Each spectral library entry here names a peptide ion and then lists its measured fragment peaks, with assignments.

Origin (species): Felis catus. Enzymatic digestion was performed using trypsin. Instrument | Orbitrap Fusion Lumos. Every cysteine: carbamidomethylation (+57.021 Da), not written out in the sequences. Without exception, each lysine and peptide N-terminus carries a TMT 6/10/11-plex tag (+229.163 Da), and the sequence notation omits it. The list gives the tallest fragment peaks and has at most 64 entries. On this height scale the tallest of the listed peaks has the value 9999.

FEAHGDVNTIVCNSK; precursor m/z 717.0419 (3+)
110.071=1819 [Imm-H]  159.091=886  214.118=836 [int(VN)]  216.098=434 [int(NT)]  230.169=3413 [tag ion]
343.694=582  357.691=1332 [b4^2]  376.275=2130 [y1]  386.201=709 [b5^2]  401.198=470
405.730=1102  407.725=493  443.213=933  443.716=9999 [b6^2]  463.307=4218 [y2]
479.252=2644  493.250=2983 [b7^2]  506.281=1041 [b2]  506.320=510  511.743=544
527.763=505  536.274=573  541.757=684 [b8-NH3^2]  550.271=5419 [b8^2]  562.839=532
570.289=614  577.317=1987 [b3]  577.357=871  577.794=569  578.285=591
578.336=1788  578.783=927  591.288=520  591.789=8549 [b9-H2O^2]  600.795=3352 [b9^2]
602.315=749  604.282=998  634.334=503  634.828=1116  643.338=558
648.329=690 [b10-H2O^2]  667.868=825  668.372=1404  685.383=1749  685.898=1208
714.377=1199 [b4]  720.357=504 [y4-NH3]  737.380=3471 [y4]  738.368=2314  814.524=996
819.417=599 [y5-NH3]  828.467=1080  836.447=3298 [y5]  837.435=1878  886.423=2062 [b6]
920.400=1711  921.404=2697  949.534=810 [y6]  958.478=436  985.496=530 [b7]
996.058=726  997.068=828  1101.579=564  1207.547=539
Confidence: 0.99

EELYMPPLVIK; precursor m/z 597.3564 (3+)
104.052=1238 [Imm-M]  104.055=181  104.997=168  109.396=175  110.071=311
115.693=179  118.167=183  120.080=1016  136.075=1141 [Imm-Y]  143.794=205
159.090=224  159.491=253  169.133=290  175.203=236  178.240=957
183.148=811 [int(PL-CO)]  185.164=315  193.638=243  195.112=276 [int(PP)]  197.128=484
211.143=1123 [int(PL)]  230.169=1232 [tag ion]  279.239=305  280.201=388  308.195=1103 [int(PPL)]
310.211=515 [int(PLV)]  311.170=1106  333.412=294  337.782=265  359.212=452 [b1]
369.223=428  375.269=453  376.274=4096 [y1]  379.269=529  399.784=1293 [y5^2]
407.263=550 [int(PPLV)]  422.261=298  427.422=322  448.311=5761 [y6^2]  450.254=794
458.283=362  488.254=1991 [b2]  489.321=483  489.358=4655 [y2]  543.368=496
559.283=280  569.331=466  573.342=724 [a3]  588.426=4267 [y3]  600.335=353
601.337=4494 [b3]  635.025=279  701.510=1623 [y4]  736.405=1964 [a4]  763.399=522
764.400=9999 [b4]  774.916=308  798.562=3820 [y5]  820.475=489  867.448=663 [a5]
895.439=7104 [b5]  895.612=879 [y6]  1038.191=358  1246.429=352
Confidence: 0.99

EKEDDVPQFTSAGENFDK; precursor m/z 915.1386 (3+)
120.080=325 [Imm-F]  134.645=289  158.954=321  165.128=335  187.890=304
198.123=378 [int(PQ-CO)]  204.788=307  226.118=2729 [int(PQ)]  230.169=2915 [tag ion]  243.278=303
268.154=373  359.212=1040 [b1]  373.186=462 [int(PQF)]  376.275=4931 [y1]  456.222=525
472.295=460  474.301=525  480.773=2406 [b4^2]  491.301=1708 [y2]  500.502=409
502.294=630  531.541=435  538.286=9999 [b5^2]  573.822=560  587.820=3017 [b6^2]
588.322=3242 [b6^2 M+1]  604.293=383  636.352=1692 [b7^2]  638.369=1379 [y3]  645.359=738
686.377=663  686.880=1904  700.376=3244 [b8^2]  700.877=4873 [b8^2 M+1]  745.333=410
752.411=2257 [y4]  760.413=1196  771.930=812  773.907=694 [b9^2]  774.411=1747
786.392=496  815.930=846  824.436=543 [b10^2]  859.445=1265  881.452=1136 [y5]
895.459=525  910.130=1213  918.441=1170  921.445=737 [y6-NH3]  938.476=2863 [y6]
1003.572=482  1009.511=1359 [y7]  1067.003=390  1075.563=5595 [b5]  1096.546=1667 [y8]
1097.546=1942 [y8 M+1]  1147.653=484  1174.630=2629 [b6]  1175.635=2732 [b6 M+1]  1197.590=1611 [y9]
1344.656=604 [y10]  1345.662=829 [y10 M+1]  1571.778=469  1900.284=402
Confidence: 0.99

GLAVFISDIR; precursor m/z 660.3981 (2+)
102.054=341  110.071=4018  120.080=1130 [Imm-F]  136.075=577  158.092=425 [y1-NH3]
164.117=582  166.060=404  169.096=438  175.118=1825 [y1]  183.148=421
207.123=373  209.139=1883  211.143=544  230.169=4782 [tag ion]  235.118=1051
237.134=892  266.149=786  271.175=583 [y2-NH3]  287.191=613 [b1]  288.202=9999 [y2]
329.127=703  335.171=452  372.280=503 [a2]  376.274=2492  395.137=365
399.173=617  400.276=716 [b2]  420.768=386  426.180=706  470.240=358
471.311=1865 [b3]  475.343=1493  542.386=597 [a4]  547.340=588  561.247=1794
570.380=2390 [b4]  575.305=333  588.427=857  589.243=967  603.333=729
622.887=552  632.284=2346  658.407=402  685.445=397  702.469=1706
717.448=2440 [b5]  722.425=350  722.925=473  749.399=398  750.409=657 [y6]
786.957=704  797.336=327  798.343=331  830.531=941 [b6]  896.466=771
917.564=399 [b7]  936.581=351  1014.584=527 [b8-H2O]  1032.590=4658 [b8]  1044.537=573
1090.629=416  1161.657=660  1162.662=1416  1164.667=1044
Confidence: 0.99

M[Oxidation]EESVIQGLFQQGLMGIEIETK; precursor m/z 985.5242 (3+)
101.071=1108 [Imm-Q]  120.080=4472 [Imm-F]  136.075=1003  159.111=884  162.604=875
169.093=894  181.126=845  186.087=2330 [int(QG)]  230.170=3903 [tag ion]  242.150=1012 [int(IQ)]
257.124=908 [int(QQ)]  268.169=987  276.134=2539 [int(FQ)]  287.792=889  299.171=3557 [int(IQG)]
314.144=1105 [int(QQG)]  357.779=1145  376.275=5805 [y1]  392.105=951  394.399=1000
397.703=902  402.192=1236  411.198=1135  467.737=1836  471.549=979
477.323=6132 [y2]  560.281=6332  571.366=1618  574.299=1286  588.355=1237 [y3-H2O]
606.365=7211 [y3]  635.288=1341 [b3]  705.423=1306  719.449=5107 [y4]  722.320=3147 [b4]
757.389=2479 [b5-CH4SO]  781.476=1232  793.394=1472 [a5]  815.431=1941  821.389=6850 [b5]
830.483=2359 [y5-H2O]  846.924=3032  847.426=4821  848.490=7919 [y5]  850.482=1200
870.477=2766 [b6-CH4SO]  934.472=8158 [b6]  940.488=1262  961.574=2077 [y6]  998.536=2154 [b7-CH4SO]
1000.586=1205 [y7-H2O]  1018.596=9999 [y7]  1055.557=2357 [b8-CH4SO]  1062.530=4968 [b7]  1119.546=4731 [b8]
1140.637=1438  1149.638=5532 [y8]  1168.629=2433  1232.633=4858 [b9]  1315.687=1208
1319.743=2500 [y10]  1379.705=2086 [b10]  1380.698=2140 [b10 M+1]  1569.440=1158
Confidence: 0.99